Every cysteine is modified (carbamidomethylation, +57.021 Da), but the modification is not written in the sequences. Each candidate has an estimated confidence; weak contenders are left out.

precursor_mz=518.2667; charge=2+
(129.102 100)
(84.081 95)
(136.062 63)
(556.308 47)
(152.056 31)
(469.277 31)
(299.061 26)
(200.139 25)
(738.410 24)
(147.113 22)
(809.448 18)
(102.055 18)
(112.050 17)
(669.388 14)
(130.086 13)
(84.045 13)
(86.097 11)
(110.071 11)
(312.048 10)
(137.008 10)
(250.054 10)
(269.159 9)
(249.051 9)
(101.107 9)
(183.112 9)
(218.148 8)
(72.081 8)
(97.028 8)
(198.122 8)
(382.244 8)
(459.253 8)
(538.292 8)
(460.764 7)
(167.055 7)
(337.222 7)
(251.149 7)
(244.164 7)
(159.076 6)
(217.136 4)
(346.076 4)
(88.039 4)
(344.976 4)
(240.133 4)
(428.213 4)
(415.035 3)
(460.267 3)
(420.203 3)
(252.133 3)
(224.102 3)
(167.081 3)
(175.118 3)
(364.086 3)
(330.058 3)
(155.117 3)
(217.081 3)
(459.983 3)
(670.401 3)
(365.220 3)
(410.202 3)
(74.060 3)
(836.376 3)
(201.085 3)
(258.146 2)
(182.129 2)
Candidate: KAS[Phospho]LPPGSAK
Probability: 99%
Chemical formula: C42H75N12O16P
Calculated monoisotopic mass: 1034.5162 Da
Mass error: +2.6 ppm
Intensity explained: 57%
Backbone bonds with an ion: 6 of 9
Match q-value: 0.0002
Residues whose order the peaks leave open: K1-A2, P6-S8
Identified fragments: y1-H2O = 129.10; imm K-NH3 = 84.08; y6 = 556.31; precursor-H3PO4++ = 469.28; b2 = 200.14; y8-H3PO4 = 738.41; y1 = 147.11; y9-H3PO4 = 809.45; y7 = 669.39; y1-NH3 = 130.09; imm L/I = 86.10; b3-H3PO4 = 269.16; a1 = 101.11; b2-NH3 = 183.11; y2 = 218.15; b4-H3PO4 = 382.24; y5 = 459.25; y6-H2O = 538.29; internal PPG = 252.13; internal PPGSA = 410.20; y8 = 836.38; b2-H2O = 182.13

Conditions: Species in the dataset: Macaca mulatta and Rattus norvegicus. Digestion protease: trypsin. The mass spectrometer was Q Exactive.